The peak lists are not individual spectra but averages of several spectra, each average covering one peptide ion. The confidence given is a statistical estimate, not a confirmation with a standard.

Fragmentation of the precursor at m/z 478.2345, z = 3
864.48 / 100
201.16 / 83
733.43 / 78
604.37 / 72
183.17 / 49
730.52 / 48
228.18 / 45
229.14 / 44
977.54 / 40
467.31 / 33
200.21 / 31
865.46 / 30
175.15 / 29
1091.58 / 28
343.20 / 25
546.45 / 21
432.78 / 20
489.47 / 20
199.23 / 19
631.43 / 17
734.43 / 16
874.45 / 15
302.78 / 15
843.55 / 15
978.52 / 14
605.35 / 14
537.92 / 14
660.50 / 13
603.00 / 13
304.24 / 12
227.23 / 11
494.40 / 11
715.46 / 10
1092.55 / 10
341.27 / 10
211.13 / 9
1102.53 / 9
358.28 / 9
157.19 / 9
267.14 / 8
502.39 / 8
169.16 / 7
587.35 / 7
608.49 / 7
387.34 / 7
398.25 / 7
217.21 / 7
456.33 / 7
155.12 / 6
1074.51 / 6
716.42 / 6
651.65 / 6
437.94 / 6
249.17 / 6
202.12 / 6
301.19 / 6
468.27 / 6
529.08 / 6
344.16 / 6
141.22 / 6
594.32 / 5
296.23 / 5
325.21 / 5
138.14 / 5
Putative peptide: LDLNLMEHYER, probability 0.99
PTMs: none
Monoisotopic mass: 1431.6816 Da
Bond coverage: 10 of 10
Order not fixed by the main ion series: none
Fragment assignments: 157.19 -> y1-H2O | 175.15 -> y1 | 201.16 -> a2 | 211.13 -> b2-H2O | 302.78 -> y4++ | 304.24 -> y2 | 358.28 -> y5-H2O++ | 432.78 -> y6++ | 456.33 -> b4 | 467.31 -> y3 | 468.27 -> y3 13C | 489.47 -> y7++ | 546.45 -> y8++ | 587.35 -> y4-NH3 | 603.00 -> y9++ | 604.37 -> y4 | 605.35 -> y4 13C | 660.50 -> y10++ | 733.43 -> y5 | 734.43 -> y5 13C | 864.48 -> y6 | 865.46 -> y6 13C | 977.54 -> y7 | 978.52 -> y7 13C | 1074.51 -> y8-NH3 | 1091.58 -> y8 | 1092.55 -> y8 13C

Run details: Origin (species): Zea mays. Fragment ions were generated by HCD. Fragment tolerance: 0.5 m/z.